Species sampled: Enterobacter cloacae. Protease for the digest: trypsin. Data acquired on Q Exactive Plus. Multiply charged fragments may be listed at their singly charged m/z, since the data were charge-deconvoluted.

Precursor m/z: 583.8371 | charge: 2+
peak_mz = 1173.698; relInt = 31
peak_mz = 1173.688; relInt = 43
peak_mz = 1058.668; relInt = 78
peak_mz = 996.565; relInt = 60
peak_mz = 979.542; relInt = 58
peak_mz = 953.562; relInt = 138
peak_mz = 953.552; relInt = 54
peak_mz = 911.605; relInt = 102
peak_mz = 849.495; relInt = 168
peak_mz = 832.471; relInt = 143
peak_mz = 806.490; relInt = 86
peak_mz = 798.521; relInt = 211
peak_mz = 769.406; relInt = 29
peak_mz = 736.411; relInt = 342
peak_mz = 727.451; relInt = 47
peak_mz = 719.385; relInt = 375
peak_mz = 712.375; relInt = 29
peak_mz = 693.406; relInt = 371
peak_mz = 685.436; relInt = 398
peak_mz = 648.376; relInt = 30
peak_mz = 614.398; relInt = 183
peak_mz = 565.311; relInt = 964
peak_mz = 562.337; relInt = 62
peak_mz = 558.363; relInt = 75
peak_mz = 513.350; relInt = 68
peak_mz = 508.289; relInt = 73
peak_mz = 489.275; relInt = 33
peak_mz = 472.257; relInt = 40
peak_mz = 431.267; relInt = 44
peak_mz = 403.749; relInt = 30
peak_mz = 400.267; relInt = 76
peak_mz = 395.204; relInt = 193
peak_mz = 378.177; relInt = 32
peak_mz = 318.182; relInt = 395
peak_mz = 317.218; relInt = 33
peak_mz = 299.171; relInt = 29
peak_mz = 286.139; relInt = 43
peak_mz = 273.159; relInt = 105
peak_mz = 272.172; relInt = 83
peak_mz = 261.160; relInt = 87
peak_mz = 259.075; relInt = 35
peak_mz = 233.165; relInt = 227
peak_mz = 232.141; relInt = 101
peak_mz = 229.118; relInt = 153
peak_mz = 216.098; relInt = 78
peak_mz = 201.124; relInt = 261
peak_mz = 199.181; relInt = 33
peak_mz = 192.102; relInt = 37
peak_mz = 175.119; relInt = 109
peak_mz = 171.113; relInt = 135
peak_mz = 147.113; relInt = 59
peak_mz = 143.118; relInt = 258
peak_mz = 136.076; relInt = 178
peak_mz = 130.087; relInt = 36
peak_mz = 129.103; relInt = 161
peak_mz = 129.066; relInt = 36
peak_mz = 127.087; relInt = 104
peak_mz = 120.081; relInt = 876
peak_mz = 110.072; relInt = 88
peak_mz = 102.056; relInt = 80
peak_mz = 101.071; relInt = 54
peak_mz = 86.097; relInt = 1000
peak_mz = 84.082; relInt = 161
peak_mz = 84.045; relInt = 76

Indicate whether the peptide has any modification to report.
Yes. Modification(s): carbamylation on K5.

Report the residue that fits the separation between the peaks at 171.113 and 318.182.
Delta = 147.069; match: phenylalanine (F) (residue mass 147.068).

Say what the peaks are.
86.097 immonium L/I, 565.311 y5, 120.081 immonium F, 318.182 b3, 719.385 y6-NH3, 736.411 y6, 143.118 a2, 233.165 int. LF-CO, 395.204 y3, 136.076 immonium Y, 849.495 y7, 832.471 y7-NH3, 171.113 b2, 175.119 y1, 232.141 y2, 261.160 int. LF, 508.289 y4, 996.565 y8, 979.542 y8-NH3, 431.267 b4, 378.177 y3-NH3

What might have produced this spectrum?
GLFIK[Carbamyl]GIYGR
Probability correct: 0.90

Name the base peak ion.
For m/z 86.097, the assignment is immonium L/I: the immonium ion of leucine or isoleucine.

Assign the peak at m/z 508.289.
The ion y4 gives the peak at m/z 508.289; it corresponds to the last 4 residues (IYGR), charge 1+.

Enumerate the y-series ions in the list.
y1, y2, y3, y4, y5, y6, y7 and y8.

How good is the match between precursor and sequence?
Theoretical m/z 583.8377; mass error -1.0 ppm.